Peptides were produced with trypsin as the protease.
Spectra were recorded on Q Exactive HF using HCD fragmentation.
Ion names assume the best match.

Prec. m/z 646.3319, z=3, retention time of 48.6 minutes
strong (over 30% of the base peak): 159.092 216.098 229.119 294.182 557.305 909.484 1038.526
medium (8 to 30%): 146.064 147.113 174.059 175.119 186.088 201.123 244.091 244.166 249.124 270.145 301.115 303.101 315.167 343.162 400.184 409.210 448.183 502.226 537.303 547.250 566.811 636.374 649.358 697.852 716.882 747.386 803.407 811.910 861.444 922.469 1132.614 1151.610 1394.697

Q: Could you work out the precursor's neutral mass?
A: The expression (m/z − 1.00728) × 3 evaluates to 1935.974 Da.

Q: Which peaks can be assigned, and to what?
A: 147.11 is y1 | 294.18 is y2 | 409.21 is y3 | 537.30 is y4 | 636.37 is y5 | 909.48 is y7 | 1038.53 is y8 | 1151.61 is y9 | 1394.70 is y11 | 697.85 is y11++ | 747.39 is y12++ | 811.91 is y13++ | 861.44 is y14++ | 216.10 is b2 | 315.17 is b3 | 201.12 is int. VE-CO | 229.12 is int. VE | 244.09 is int. DQ | 343.16 is int. NVE | 159.09 is imm W

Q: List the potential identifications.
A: TNVEVDQIESWVKDFK
Match probability: 0.99

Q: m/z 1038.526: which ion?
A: m/z 1038.526 is identified as y8, representing the last 8 residues (ESWVKDFK), charge 1+.